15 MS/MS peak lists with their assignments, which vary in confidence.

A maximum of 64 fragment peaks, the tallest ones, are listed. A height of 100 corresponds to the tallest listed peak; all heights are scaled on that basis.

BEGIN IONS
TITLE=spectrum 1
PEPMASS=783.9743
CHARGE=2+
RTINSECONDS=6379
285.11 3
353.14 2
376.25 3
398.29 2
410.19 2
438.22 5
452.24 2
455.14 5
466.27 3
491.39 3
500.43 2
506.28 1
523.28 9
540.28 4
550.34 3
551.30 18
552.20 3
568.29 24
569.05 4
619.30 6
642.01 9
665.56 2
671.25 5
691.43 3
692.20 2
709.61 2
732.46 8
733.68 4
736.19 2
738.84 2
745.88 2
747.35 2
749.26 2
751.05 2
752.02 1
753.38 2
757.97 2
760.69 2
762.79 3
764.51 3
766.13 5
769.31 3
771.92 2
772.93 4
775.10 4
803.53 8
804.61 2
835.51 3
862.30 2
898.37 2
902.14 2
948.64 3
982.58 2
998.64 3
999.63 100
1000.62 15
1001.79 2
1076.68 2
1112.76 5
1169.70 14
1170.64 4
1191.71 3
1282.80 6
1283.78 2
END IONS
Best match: NAVLGLPVALQDK(+229.16)
Confidence: 0.99
Protein's organism: Homo sapiens
Interpreted peaks:
376.25  y1
491.39  y2
619.30  y3
732.46  y4
803.53  y5
999.63  y7
500.43  y7 2+
1112.76  y8
1169.70  y9
1282.80  y10
642.01  y10 2+
691.43  y11 2+
285.11  b3
398.29  b4
455.14  b5
568.29  b6
665.56  b7
764.51  b8
835.51  b9
948.64  b10
1076.68  b11
1191.71  b12
438.22  b5-NH3
550.34  b6-H2O
551.30  b6-NH3
775.10  precursor-H2O 2+
552.20  b6-NH3 isotope
804.61  y5 isotope
1000.62  y7 isotope
1170.64  y9 isotope
1283.78  y10 isotope

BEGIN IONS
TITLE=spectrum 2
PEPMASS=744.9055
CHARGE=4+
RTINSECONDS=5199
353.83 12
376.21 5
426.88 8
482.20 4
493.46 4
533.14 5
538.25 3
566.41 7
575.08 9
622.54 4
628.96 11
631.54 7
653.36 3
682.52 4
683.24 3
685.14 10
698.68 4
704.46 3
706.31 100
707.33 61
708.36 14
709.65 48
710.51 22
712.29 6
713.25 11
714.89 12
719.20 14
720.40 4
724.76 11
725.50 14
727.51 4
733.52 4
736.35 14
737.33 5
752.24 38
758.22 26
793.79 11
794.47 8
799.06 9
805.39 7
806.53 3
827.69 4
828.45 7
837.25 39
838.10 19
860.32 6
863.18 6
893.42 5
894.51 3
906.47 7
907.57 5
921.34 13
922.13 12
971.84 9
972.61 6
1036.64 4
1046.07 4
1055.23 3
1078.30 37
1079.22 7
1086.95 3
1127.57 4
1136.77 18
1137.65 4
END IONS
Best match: (+229.16)-KVNVTVDYIRPASPATETVPAFSER
Confidence: 0.90
Protein's organism: Homo sapiens
Interpreted peaks:
538.25  y4
706.31  y6
353.83  y6 2+
805.39  y7
906.47  y8
736.35  y20 3+
575.08  b8 2+
709.65  b10 2+
793.79  b12 2+
837.25  b13 2+
921.34  b15 2+
971.84  b16 2+
724.76  b18 3+
806.53  y7 isotope
907.57  y8 isotope

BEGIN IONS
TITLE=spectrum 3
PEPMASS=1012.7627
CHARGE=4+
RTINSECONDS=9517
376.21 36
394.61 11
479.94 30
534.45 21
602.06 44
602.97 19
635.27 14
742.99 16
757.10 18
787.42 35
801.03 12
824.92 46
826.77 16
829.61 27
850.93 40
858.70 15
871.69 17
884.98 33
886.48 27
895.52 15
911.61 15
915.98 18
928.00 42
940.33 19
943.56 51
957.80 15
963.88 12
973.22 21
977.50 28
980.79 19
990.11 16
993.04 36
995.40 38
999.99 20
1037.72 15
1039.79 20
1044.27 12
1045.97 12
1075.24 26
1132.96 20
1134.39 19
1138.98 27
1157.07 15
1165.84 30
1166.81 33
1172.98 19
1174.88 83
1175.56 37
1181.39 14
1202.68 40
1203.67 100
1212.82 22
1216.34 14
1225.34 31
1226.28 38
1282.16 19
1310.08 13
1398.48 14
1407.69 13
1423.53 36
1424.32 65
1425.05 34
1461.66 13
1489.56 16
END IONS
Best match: (+229.16)-VTEEVVANMPEGLTPDLVQEAC(+57.02)ESELNEVTGTK(+229.16) as its M+1 isotope
Confidence: 0.90
Protein's organism: Homo sapiens
Interpreted peaks:
376.21  y1
534.45  y3
635.27  y4
977.50  y7
1174.88  y19 2+
1225.34  y20 2+
1310.08  y22 2+
1423.53  y24 2+
787.42  b5
886.48  b6
1202.68  b9

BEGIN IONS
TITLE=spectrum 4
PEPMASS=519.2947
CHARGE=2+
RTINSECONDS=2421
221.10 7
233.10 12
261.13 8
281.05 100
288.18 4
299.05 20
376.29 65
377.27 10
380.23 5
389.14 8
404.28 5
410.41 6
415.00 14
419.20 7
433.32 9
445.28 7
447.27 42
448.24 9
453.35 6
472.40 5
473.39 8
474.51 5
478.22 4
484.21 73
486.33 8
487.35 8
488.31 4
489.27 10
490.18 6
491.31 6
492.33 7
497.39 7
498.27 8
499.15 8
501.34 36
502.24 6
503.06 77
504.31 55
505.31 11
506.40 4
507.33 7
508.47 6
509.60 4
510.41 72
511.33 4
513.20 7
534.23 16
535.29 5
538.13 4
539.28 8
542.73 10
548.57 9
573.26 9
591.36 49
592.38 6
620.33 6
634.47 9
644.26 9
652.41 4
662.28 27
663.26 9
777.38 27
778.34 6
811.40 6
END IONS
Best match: FLDASGAK(+229.16)
Confidence: 0.99
Protein's organism: Homo sapiens
Interpreted peaks:
376.29  y1
447.27  y2
504.31  y3
591.36  y4
777.38  y6
261.13  b2
534.23  b5
662.28  b7
486.33  y3-H2O
573.26  b6-H2O
644.26  b7-H2O
233.10  a2
419.20  a4
510.41  precursor-H2O 2+
377.27  y1 isotope
448.24  y2 isotope
505.31  y3 isotope
535.29  b5 isotope
592.38  y4 isotope
663.26  b7 isotope
778.34  y6 isotope

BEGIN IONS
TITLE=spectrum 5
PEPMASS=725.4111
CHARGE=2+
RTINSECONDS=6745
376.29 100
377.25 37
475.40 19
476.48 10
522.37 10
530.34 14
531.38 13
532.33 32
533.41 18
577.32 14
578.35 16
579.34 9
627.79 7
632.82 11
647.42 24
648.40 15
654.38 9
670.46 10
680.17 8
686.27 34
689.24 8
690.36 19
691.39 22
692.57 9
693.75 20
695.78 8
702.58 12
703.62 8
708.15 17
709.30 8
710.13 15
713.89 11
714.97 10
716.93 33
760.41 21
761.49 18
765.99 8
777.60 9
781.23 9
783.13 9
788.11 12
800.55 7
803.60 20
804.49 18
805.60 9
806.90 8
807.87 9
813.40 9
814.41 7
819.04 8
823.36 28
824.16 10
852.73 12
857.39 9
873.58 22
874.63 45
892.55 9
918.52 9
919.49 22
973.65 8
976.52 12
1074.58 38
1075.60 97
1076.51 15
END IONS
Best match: DAYQVILDGVK(+229.16)
Confidence: 0.99
Protein's organism: Homo sapiens
Interpreted peaks:
376.29  y1
475.40  y2
532.33  y3
647.42  y4
760.41  y5
873.58  y6
577.32  b5
690.36  b6
803.60  b7
918.52  b8
1074.58  b10

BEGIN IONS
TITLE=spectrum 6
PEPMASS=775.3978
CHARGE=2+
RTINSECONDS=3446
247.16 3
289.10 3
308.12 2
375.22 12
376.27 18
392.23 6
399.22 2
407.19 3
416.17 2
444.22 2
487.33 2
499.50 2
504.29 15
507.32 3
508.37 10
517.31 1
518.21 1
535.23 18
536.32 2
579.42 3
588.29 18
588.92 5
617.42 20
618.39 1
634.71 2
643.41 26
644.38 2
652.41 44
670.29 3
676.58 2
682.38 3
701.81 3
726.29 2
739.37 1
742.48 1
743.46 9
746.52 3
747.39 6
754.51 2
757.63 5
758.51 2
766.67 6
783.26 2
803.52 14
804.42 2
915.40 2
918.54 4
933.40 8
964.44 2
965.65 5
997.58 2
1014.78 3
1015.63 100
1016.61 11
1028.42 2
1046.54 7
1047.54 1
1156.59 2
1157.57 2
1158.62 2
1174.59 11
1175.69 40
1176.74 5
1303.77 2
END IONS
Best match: FVQC(+57.02)PDGELQK(+229.16)
Confidence: 0.99
Protein's organism: Homo sapiens
Interpreted peaks:
376.27  y1
504.29  y2
617.42  y3
746.52  y4
803.52  y5
918.54  y6
1015.63  y7
508.37  y7 2+
1175.69  y8
588.29  y8 2+
1303.77  y9
652.41  y9 2+
701.81  y10 2+
247.16  b2
375.22  b3
535.23  b4
747.39  b6
933.40  b8
1046.54  b9
1174.59  b10
997.58  y7-H2O
1158.62  y8-NH3
643.41  y9-H2O 2+
915.40  b8-H2O
1156.59  b10-H2O
507.32  a4
536.32  b4 isotope
618.39  y3 isotope
1016.61  y7 isotope
1047.54  b9 isotope
1176.74  y8 isotope

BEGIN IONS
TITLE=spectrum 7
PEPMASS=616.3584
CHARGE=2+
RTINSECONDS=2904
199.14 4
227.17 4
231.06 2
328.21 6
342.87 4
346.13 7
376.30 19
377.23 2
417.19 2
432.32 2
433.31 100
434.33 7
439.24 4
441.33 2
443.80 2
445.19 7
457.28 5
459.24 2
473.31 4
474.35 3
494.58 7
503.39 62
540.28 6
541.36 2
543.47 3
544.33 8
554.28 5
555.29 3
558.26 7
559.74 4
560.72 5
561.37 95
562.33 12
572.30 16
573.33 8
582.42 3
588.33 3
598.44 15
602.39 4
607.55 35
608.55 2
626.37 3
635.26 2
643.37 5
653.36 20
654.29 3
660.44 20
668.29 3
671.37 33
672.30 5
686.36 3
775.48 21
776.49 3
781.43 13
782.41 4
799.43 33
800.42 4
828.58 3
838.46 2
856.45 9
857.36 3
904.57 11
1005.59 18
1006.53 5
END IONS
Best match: LITEDVQGK(+229.16)
Confidence: 0.99
Protein's organism: Homo sapiens
Interpreted peaks:
376.30  y1
433.31  y2
561.37  y3
660.44  y4
775.48  y5
904.57  y6
1005.59  y7
503.39  y7 2+
227.17  b2
328.21  b3
457.28  b4
572.30  b5
671.37  b6
799.43  b7
856.45  b8
439.24  b4-H2O
554.28  b5-H2O
653.36  b6-H2O
781.43  b7-H2O
838.46  b8-H2O
199.14  a2
607.55  precursor-H2O 2+
377.23  y1 isotope
434.33  y2 isotope
562.33  y3 isotope
654.29  b6-H2O isotope
672.30  b6 isotope
776.49  y5 isotope
800.42  b7 isotope
857.36  b8 isotope
1006.53  y7 isotope

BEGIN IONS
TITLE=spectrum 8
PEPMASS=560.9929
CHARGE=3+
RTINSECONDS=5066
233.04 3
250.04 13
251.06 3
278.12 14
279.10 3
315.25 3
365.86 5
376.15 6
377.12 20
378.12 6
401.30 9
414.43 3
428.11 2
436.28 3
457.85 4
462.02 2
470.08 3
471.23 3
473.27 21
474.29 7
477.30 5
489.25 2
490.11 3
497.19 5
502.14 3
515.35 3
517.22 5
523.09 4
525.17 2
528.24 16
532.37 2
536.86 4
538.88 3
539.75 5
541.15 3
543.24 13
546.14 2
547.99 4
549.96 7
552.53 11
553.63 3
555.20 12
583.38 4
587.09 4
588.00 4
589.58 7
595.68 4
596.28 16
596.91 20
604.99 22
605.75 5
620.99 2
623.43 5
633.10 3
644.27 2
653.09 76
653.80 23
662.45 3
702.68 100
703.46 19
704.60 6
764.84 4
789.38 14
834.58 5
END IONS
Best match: NYVLNYLATRPK(+229.16)
Confidence: 0.99
Protein's organism: Homo sapiens
Interpreted peaks:
376.15  y1
473.27  y2
401.30  y5 2+
653.09  y9 2+
702.68  y10 2+
278.12  b2
377.12  b3
490.11  b4
604.99  b10 2+
653.80  b11 2+
250.04  a2
555.20  precursor-H2O 3+
378.12  b3 isotope
474.29  y2 isotope

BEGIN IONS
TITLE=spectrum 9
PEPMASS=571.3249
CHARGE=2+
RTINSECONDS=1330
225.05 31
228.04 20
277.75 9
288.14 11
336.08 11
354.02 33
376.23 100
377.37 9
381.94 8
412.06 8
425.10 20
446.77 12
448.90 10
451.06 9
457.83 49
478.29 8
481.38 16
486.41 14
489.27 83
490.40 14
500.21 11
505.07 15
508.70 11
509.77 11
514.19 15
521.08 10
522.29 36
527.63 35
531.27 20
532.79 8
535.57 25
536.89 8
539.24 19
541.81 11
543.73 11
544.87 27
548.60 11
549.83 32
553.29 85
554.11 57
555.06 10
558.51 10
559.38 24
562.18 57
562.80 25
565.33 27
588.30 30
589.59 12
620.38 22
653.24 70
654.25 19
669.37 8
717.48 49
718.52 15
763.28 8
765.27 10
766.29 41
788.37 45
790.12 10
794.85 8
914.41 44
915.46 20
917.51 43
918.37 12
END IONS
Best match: SHEAEVLK(+229.16)
Confidence: 0.99
Protein's organism: Homo sapiens
Interpreted peaks:
376.23  y1
489.27  y2
588.30  y3
717.48  y4
788.37  y5
917.51  y6
225.05  b2
354.02  b3
425.10  b4
653.24  b6
766.29  b7
336.08  b3-H2O
562.18  precursor-H2O 2+
377.37  y1 isotope
490.40  y2 isotope
654.25  b6 isotope
718.52  y4 isotope
918.37  y6 isotope

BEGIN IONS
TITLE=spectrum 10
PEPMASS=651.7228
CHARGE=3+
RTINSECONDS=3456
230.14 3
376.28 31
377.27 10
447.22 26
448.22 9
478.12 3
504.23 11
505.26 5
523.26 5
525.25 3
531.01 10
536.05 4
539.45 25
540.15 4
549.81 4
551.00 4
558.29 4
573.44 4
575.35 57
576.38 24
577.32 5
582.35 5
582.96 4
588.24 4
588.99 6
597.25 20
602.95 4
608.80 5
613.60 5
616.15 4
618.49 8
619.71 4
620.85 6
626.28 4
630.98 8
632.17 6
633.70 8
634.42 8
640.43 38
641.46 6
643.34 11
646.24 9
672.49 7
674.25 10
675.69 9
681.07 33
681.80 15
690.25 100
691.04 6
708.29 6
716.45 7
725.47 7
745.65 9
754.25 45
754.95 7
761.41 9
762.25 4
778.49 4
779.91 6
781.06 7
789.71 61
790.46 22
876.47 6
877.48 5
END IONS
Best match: K(+229.16)PPLLNNADSVQAK(+229.16)
Confidence: 0.85
Not ruled out: (+229.16)-KPPLLNNADSVQAK(+229.16) (0.10)
Protein's organism: Homo sapiens
Interpreted peaks for the leading candidate:
376.28  y1
447.22  y2
575.35  y3
674.25  y4
761.41  y5
876.47  y6
778.49  b5
504.23  b7 2+
539.45  b8 2+
597.25  b9 2+
640.43  b10 2+
690.25  b11 2+
754.25  b12 2+
789.71  b13 2+
558.29  y3-NH3
681.07  b11-H2O 2+
377.27  y1 isotope
448.22  y2 isotope
576.38  y3 isotope
762.25  y5 isotope

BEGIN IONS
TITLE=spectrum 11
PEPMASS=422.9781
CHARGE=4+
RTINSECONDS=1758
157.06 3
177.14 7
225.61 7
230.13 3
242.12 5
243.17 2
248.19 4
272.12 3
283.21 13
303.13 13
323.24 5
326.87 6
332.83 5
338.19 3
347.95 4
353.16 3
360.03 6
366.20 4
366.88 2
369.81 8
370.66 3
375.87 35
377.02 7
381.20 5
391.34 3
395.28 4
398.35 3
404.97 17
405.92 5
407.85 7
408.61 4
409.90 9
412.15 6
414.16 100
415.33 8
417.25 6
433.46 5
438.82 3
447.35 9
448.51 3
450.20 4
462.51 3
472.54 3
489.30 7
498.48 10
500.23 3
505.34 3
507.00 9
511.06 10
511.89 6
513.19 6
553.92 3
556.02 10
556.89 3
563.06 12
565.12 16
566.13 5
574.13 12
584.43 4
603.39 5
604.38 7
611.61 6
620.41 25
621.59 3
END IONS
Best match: K(+229.16)GQTHTLEDFQR
Confidence: 0.75
Not ruled out: (+229.16)-KGQTHTLEDFQR (0.10)
Protein's organism: Homo sapiens
Interpreted peaks for the leading candidate:
303.13  y2
450.20  y3
565.12  y4
283.21  y4 2+
574.13  y9 2+
498.48  b7 2+
563.06  b8 2+
375.87  b8 3+
620.41  b9 2+
414.16  b9 3+
566.13  y4 isotope

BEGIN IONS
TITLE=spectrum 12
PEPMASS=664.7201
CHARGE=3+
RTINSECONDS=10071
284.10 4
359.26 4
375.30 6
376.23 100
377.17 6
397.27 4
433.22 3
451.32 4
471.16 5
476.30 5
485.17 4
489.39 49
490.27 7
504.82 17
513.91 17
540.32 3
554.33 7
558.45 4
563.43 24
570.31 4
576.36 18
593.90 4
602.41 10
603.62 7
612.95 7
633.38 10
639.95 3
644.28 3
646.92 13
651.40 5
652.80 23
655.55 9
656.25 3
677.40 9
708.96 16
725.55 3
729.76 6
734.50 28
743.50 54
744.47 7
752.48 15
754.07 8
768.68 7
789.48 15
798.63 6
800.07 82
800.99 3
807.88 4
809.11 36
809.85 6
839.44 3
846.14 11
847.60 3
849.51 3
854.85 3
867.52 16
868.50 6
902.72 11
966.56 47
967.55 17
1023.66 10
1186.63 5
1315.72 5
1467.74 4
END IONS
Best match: VAIIEELVVGYETSLK(+229.16)
Confidence: 0.99
Protein's organism: Homo sapiens
Interpreted peaks:
376.23  y1
489.39  y2
576.36  y3
677.40  y4
513.91  y7 2+
563.43  y8 2+
612.95  y9 2+
798.63  y12 2+
284.10  b3
397.27  b4
655.55  b6
867.52  b8
966.56  b9
1023.66  b10
1186.63  b11
593.90  b11 2+
1315.72  b12
708.96  b13 2+
752.48  b14 2+
809.11  b15 2+
359.26  y1-NH3
558.45  y3-H2O
554.33  y8-H2O 2+
846.14  y13-H2O 2+
902.72  y14-H2O 2+
849.51  b8-H2O
743.50  b14-H2O 2+
800.07  b15-H2O 2+
789.48  y5-NH3 or y12-H2O 2+
377.17  y1 isotope
490.27  y2 isotope
868.50  b8 isotope
967.55  b9 isotope

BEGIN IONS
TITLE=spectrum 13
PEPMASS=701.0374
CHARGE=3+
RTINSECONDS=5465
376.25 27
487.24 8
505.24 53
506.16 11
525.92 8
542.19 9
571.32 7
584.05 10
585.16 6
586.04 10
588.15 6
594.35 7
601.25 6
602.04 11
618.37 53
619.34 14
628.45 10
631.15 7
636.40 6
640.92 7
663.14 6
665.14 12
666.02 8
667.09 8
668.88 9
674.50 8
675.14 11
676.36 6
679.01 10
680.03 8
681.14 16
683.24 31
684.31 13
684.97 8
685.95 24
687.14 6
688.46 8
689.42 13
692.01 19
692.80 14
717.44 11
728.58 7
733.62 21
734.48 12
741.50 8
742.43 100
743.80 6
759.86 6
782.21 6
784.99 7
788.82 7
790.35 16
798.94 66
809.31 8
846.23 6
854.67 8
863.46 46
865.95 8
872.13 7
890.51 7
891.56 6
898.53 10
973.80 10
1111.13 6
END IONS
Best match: NREEEIEQLNEVIEK(+229.16)
Confidence: 0.99
Protein's organism: Homo sapiens
Interpreted peaks:
376.25  y1
505.24  y2
618.37  y3
717.44  y4
571.32  b9 2+
628.45  b10 2+
742.43  b12 2+
798.94  b13 2+
863.46  b14 2+
487.24  y2-H2O
506.16  y2 isotope
619.34  y3 isotope

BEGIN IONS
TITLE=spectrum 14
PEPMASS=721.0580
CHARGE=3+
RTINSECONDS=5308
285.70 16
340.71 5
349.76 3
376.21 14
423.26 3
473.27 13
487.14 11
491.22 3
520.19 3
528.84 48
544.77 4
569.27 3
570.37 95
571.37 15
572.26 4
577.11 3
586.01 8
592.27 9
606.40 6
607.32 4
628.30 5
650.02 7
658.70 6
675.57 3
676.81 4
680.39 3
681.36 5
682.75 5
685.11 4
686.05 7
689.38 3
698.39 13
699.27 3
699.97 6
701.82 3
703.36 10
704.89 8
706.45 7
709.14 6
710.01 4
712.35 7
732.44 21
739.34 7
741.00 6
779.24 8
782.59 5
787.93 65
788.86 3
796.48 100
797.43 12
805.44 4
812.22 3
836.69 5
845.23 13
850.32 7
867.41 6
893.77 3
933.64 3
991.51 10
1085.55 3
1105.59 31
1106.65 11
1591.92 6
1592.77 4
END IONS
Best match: SPAGSIVHELNPNFQPPK(+229.16)
Confidence: 0.90
Protein's organism: Homo sapiens
Interpreted peaks:
376.21  y1
473.27  y2
570.37  y3
285.70  y3 2+
698.39  y4
349.76  y4 2+
423.26  y5 2+
528.84  y7 2+
991.51  b10
1105.59  b11
658.70  b13 2+
732.44  b14 2+
796.48  b15 2+
845.23  b16 2+
680.39  y4-H2O
681.36  y4-NH3
487.14  b10-H2O 2+
571.37  y3 isotope
699.27  y4 isotope
1106.65  b11 isotope

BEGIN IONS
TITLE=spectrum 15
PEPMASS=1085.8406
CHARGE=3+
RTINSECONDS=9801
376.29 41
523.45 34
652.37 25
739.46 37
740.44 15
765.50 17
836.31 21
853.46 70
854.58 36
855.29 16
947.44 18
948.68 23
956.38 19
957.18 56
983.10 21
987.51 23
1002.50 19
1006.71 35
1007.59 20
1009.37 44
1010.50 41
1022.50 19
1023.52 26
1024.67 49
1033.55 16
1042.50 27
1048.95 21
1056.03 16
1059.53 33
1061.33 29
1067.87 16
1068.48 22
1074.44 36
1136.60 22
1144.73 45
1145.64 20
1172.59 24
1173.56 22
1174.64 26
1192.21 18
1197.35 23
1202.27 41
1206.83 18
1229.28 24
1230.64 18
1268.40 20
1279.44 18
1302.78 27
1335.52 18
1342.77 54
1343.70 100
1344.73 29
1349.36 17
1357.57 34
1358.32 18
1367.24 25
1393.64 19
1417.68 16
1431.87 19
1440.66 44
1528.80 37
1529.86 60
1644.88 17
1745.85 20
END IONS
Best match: (+229.16)-WDEDSFYGLWDTNDEQGLNSEFK(+229.16) as its M+2 isotope
Confidence: 0.98
Protein's organism: Homo sapiens
Interpreted peaks:
376.29  y1
523.45  y2
652.37  y3
739.46  y4
853.46  y5
1023.52  y7
956.38  y14 2+
1009.37  b6
1172.59  b7
1342.77  b9
1528.80  b10
987.51  b14 2+
1144.73  b17 2+
947.44  y14-H2O 2+
1192.21  b18-H2O 2+
740.44  y4 isotope
854.58  y5 isotope
1173.56  b7 isotope

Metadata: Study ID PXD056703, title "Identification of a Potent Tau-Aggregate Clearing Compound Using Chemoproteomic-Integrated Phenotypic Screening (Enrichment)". The sample analysed here came from Homo sapiens. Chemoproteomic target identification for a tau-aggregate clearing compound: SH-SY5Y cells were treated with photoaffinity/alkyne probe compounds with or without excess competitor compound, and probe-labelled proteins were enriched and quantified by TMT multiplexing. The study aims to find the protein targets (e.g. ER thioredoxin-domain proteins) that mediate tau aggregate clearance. Recorded for this sample: strain: SH-SY5Y; material: cell lysate; extract: streptavidin enrichment of probe-labelled proteins. The proteins were cleaved with trypsin. For these measurements the instrument was Orbitrap Fusion Lumos and fragmentation was done by CID. Low-resolution MS/MS; allow 0.5 m/z on fragment masses.